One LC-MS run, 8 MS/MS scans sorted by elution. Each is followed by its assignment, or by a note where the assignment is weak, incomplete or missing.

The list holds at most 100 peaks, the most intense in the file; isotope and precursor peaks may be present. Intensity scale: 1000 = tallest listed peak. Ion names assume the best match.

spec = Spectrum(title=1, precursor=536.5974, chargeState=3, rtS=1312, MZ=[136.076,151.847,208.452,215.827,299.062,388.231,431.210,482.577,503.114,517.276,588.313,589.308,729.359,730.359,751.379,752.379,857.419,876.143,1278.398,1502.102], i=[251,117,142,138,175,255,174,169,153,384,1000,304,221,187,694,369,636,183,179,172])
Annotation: 136.076 imm. Y, 388.231 y3, 431.210 y7-H2O 2+, 517.276 y4, 588.313 y5, 729.359 b6, 730.359 b6 M+1, 751.379 y6, 752.379 y6 M+1, 857.419 b7
What it could be:
* ERVESQQYAEVNR: 90%
Precursor error: +0.3 ppm
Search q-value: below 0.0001
Species: Ferrimicrobium acidiphilum

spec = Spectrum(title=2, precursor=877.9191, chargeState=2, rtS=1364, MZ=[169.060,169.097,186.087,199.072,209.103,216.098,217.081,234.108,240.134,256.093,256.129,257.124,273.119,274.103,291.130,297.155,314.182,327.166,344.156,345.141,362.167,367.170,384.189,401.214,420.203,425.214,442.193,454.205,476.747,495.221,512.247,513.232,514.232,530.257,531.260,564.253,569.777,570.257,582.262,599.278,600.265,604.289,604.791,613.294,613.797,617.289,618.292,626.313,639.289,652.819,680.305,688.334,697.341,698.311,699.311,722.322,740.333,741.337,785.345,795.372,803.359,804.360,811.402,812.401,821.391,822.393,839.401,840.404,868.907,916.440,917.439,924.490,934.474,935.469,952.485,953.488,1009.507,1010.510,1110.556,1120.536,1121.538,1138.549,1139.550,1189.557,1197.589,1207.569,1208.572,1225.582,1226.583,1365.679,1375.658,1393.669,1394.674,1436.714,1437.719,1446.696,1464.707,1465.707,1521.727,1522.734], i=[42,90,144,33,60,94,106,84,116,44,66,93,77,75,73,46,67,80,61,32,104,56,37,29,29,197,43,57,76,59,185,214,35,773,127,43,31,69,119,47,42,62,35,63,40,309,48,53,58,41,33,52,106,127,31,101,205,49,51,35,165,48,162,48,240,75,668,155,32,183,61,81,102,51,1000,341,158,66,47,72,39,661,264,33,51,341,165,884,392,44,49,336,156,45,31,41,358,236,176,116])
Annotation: 169.097 internal-PA, 186.087 internal-QG, 209.103 b2, 216.098 y2-H2O, 217.081 y2-NH3, 234.108 y2, 240.134 internal-PAA, 256.129 internal-SPA, 257.124 internal-AGQ, 273.119 y3-H2O, 274.103 y3-NH3, 291.130 y3, 297.155 internal-PAAG, 327.166 internal-SPAA, 344.156 y4-H2O, 345.141 y4-NH3, 362.167 y4, 367.170 b4, 420.203 b9 2+, 425.214 internal-PAAGQ, 454.205 b5, 476.747 b10 2+, 512.247 y6-H2O, 513.232 y6-NH3, 514.232 y6-NH3 M+1, 530.257 y6, 531.260 y6 M+1, 564.253 b6-H2O, 569.777 b12 2+, 582.262 b6, 599.278 y7-H2O, 600.265 y7-NH3, 604.289 b13-H2O 2+, 604.791 b13-H2O 2+ M+1, 613.294 b13 2+, 613.797 b13 2+ M+1, 617.289 y7, 618.292 y7 M+1, 639.289 b7, 652.819 b14-H2O 2+, 688.334 b15-H2O 2+, 697.341 b15 2+, 722.322 b8-H2O, 740.333 b8, 741.337 b8 M+1, 785.345 y9-H2O, 803.359 y9, 804.360 y9 M+1, 811.402 a9, 812.401 a9 M+1, 821.391 b9-H2O, 822.393 b9-H2O M+1, 839.401 b9, 840.404 b9 M+1, 868.907 precursor-H2O 2+, 916.440 y10, 917.439 y10 M+1, 924.490 a10, 934.474 b10-H2O, 952.485 b10, 953.488 b10 M+1, 1009.507 b11, 1010.510 b11 M+1, 1110.556 a12, 1120.536 b12-H2O, 1121.538 b12-H2O M+1, 1138.549 b12, 1139.550 b12 M+1, 1197.589 a13, 1207.569 b13-H2O, 1208.572 b13-H2O M+1, 1225.582 b13, 1226.583 b13 M+1, 1365.679 a15, 1375.658 b15-H2O, 1393.669 b15, 1394.674 b15 M+1, 1436.714 a16, 1437.719 a16 M+1, 1446.696 b16-H2O, 1464.707 b16, 1465.707 b16 M+1, 1521.727 b17, 1522.734 b17 M+1
What it could be:
* HASASQGTVIGESPAAGQS: 99%
Precursor error: +0.3 ppm
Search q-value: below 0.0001
Species: Ferrimicrobium acidiphilum

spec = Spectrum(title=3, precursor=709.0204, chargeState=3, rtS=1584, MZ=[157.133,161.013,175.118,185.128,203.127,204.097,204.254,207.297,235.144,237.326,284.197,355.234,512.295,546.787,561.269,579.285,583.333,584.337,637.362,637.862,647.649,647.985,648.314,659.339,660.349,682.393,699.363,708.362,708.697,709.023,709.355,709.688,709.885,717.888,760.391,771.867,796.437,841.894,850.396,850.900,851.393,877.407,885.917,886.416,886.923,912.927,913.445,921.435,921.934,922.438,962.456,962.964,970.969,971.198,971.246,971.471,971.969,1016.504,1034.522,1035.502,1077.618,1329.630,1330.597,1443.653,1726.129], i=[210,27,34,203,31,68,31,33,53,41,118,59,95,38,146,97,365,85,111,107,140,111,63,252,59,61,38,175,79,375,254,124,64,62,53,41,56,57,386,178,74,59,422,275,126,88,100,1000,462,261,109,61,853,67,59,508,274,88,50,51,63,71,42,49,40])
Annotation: 157.133 a2, 175.118 y1, 185.128 b2, 284.197 b3, 355.234 b4, 512.295 y4, 583.333 y5, 584.337 y5 M+1, 647.649 y18 3+, 647.985 y18 3+ M+1, 682.393 y6, 709.023 precursor 3+, 709.355 precursor 3+ M+1, 709.688 precursor 3+ M+2, 771.867 b15 2+, 796.437 y7, 841.894 b17-H2O 2+, 850.396 y15 2+, 850.900 y15 2+ M+1, 877.407 y16-NH3 2+, 885.917 y16 2+, 886.416 y16 2+ M+1, 886.923 y16 2+ M+2, 912.927 y17-NH3 2+, 921.435 y17 2+, 921.934 y17 2+ M+1, 922.438 y17 2+ M+2, 962.456 y18-NH3 2+, 962.964 y18-NH3 2+ M+1, 970.969 y18 2+, 971.471 y18 2+ M+1, 971.969 y18 2+ M+2, 1443.653 b14
What it could be:
* AIVAAGAREDMEN[+0.9840]NVASLHR: 75%

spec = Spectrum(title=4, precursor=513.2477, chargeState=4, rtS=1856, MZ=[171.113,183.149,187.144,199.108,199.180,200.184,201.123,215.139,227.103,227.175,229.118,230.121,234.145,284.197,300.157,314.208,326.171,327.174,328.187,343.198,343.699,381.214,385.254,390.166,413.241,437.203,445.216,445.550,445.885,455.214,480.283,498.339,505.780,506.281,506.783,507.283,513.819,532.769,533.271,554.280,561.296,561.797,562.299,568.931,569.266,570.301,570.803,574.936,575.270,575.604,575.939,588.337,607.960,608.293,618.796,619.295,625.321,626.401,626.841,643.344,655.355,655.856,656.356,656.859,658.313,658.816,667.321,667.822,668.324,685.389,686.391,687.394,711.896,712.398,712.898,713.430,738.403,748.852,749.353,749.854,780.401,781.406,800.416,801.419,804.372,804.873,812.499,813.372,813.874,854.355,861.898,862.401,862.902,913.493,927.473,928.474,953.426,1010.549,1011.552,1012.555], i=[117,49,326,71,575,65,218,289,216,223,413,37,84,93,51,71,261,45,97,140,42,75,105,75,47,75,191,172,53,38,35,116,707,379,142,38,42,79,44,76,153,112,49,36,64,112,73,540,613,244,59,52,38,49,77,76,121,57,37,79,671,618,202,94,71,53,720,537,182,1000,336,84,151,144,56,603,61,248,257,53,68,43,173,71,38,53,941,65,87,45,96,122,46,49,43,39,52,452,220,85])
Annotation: 201.123 a2, 229.118 b2, 230.121 b2 M+1, 234.145 y2, 326.171 internal-EVP, 327.174 internal-EVP M+1, 328.187 b3, 381.214 y3, 390.166 internal-PEY, 445.216 y11 3+, 445.550 y11 3+ M+1, 445.885 y11 3+ M+2, 455.214 internal-EVPE, 480.283 y4, 532.769 y8 2+, 533.271 y8 2+ M+1, 554.280 b5, 574.936 y14 3+, 575.270 y14 3+ M+1, 575.604 y14 3+ M+2, 575.939 y14 3+ M+3, 607.960 y15 3+, 608.293 y15 3+ M+1, 618.796 y10 2+, 619.295 y10 2+ M+1, 643.344 y5, 658.313 y11-H2O 2+, 658.816 y11-H2O 2+ M+1, 667.321 y11 2+, 667.822 y11 2+ M+1, 668.324 y11 2+ M+2, 748.852 y12 2+, 749.353 y12 2+ M+1, 749.854 y12 2+ M+2, 780.401 y6, 781.406 y6 M+1, 804.372 y13-H2O 2+, 804.873 y13-H2O 2+ M+1, 813.372 y13 2+, 813.874 y13 2+ M+1, 861.898 y14 2+, 862.401 y14 2+ M+1, 862.902 y14 2+ M+2, 927.473 y7, 928.474 y7 M+1
What it could be:
* VEVPEYPGDHFHYVFSK: 99%
Precursor error: -0.7 ppm
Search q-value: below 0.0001
Species: Ferrimicrobium acidiphilum

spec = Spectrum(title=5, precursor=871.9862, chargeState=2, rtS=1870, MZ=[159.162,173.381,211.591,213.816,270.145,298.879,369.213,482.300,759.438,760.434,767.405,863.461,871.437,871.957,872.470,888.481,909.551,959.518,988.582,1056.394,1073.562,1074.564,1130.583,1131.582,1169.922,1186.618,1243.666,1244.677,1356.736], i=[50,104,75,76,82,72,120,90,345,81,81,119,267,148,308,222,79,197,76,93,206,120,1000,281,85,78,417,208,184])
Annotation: 270.145 b3-H2O, 369.213 b4-H2O, 482.300 b5-H2O, 759.438 y7, 888.481 y8, 959.518 y9, 1073.562 y10, 1074.564 y10 M+1, 1130.583 y11, 1131.582 y11 M+1, 1243.666 y12, 1244.677 y12 M+1
What it could be:
* VTSVLLGNAEPTATTIR: 90%
Precursor error: +0.2 ppm
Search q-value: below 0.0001
Species: Ferrimicrobium acidiphilum

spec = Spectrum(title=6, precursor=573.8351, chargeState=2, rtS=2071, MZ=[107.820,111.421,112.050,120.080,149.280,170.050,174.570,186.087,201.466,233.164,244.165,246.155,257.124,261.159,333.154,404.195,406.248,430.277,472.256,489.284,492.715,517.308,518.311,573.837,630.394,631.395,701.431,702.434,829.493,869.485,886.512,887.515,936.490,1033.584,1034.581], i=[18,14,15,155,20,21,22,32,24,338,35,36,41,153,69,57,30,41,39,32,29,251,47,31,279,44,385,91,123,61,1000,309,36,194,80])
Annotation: 120.080 imm. F, 186.087 internal-GQ, 233.164 a2, 246.155 y2, 257.124 internal-GQA, 261.159 b2, 333.154 internal-FGQ, 404.195 internal-FGQA, 406.248 y8-H2O 2+, 430.277 y4, 517.308 y5, 518.311 y5 M+1, 573.837 precursor 2+, 630.394 y6, 631.395 y6 M+1, 701.431 y7, 702.434 y7 M+1, 829.493 y8, 869.485 y9-NH3, 886.512 y9, 887.515 y9 M+1, 1033.584 y10, 1034.581 y10 M+1
What it could be:
* IFGQAISAIAR: 99%
Precursor error: -0.0 ppm
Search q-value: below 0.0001
Species: Ferrimicrobium acidiphilum

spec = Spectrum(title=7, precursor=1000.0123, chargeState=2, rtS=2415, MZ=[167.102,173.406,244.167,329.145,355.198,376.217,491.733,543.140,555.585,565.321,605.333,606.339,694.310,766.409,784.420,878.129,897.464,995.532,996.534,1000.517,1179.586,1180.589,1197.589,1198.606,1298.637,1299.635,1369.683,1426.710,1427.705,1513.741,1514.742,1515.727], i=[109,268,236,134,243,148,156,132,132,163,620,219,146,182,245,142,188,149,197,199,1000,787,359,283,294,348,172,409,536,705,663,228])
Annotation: 244.167 y2, 355.198 b4-H2O, 605.333 y5, 606.339 y5 M+1, 784.420 b9-H2O, 995.532 y8, 1179.586 y9-H2O, 1180.589 y9-H2O M+1, 1197.589 y9, 1298.637 y10, 1299.635 y10 M+1, 1369.683 y11, 1426.710 y12, 1427.705 y12 M+1, 1513.741 y13, 1514.742 y13 M+1
What it could be:
* GLTTLSGATW[+15.9949]VQYPYTPK: 40%

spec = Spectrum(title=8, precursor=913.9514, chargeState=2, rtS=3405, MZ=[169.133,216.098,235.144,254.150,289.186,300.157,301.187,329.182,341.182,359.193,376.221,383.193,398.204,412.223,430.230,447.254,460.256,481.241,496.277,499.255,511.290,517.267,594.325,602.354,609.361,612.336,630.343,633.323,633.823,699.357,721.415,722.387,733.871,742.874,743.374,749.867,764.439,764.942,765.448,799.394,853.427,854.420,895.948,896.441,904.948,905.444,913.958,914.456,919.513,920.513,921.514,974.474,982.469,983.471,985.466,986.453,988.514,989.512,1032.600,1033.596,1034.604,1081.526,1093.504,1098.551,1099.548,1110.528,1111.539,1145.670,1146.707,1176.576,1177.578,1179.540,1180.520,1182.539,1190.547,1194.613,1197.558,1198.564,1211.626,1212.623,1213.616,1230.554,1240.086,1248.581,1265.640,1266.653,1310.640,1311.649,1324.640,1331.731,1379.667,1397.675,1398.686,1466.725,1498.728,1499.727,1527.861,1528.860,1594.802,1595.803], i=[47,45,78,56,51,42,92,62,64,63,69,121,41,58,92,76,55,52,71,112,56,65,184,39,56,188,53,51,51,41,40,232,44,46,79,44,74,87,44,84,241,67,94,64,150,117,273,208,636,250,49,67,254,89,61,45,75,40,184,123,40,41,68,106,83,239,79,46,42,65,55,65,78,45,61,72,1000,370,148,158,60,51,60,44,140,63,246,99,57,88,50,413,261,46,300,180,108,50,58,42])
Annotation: 216.098 b3, 289.186 y3, 301.187 a4, 329.182 b4, 359.193 y4-NH3, 376.221 y4, 412.223 b5-H2O, 430.230 b5, 447.254 y5, 499.255 b6-H2O, 517.267 b6, 594.325 y6, 602.354 a7, 612.336 b7-H2O, 630.343 b7, 699.357 b8-H2O, 722.387 y8, 749.867 y15 2+, 853.427 y9, 904.948 precursor-H2O 2+, 905.444 precursor-H2O 2+ M+1, 913.958 precursor 2+, 914.456 precursor 2+ M+1, 974.474 b10, 982.469 y10, 983.471 y10 M+1, 1093.504 y11-NH3, 1110.528 y11, 1111.539 y11 M+1, 1179.540 y12-H2O, 1180.520 y12-NH3, 1197.558 y12, 1198.564 y12 M+1, 1310.640 y13, 1311.649 y13 M+1, 1379.667 y14-H2O, 1397.675 y14, 1398.686 y14 M+1, 1498.728 y15, 1499.727 y15 M+1, 1594.802 y16-NH3, 1595.803 y16-NH3 M+1
What it could be:
* ASGLTSLSQEMGAFASAAK: 99%
Precursor error: +0.1 ppm
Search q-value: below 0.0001
Species: Ferrimicrobium acidiphilum

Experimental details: Species of origin: Ferrimicrobium acidiphilum DSM 19497. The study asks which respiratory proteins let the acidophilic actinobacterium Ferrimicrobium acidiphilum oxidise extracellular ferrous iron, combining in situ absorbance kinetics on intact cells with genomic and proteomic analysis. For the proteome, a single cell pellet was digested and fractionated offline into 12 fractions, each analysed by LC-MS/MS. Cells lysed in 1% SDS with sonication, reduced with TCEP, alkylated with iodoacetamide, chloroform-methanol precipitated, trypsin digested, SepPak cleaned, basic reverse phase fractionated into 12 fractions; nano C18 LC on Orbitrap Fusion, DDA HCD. Sample details: strain: DSM 19497; material: cells. The digestion used trypsin. The mass spectrometer used was Orbitrap Fusion, with HCD as the fragmentation method.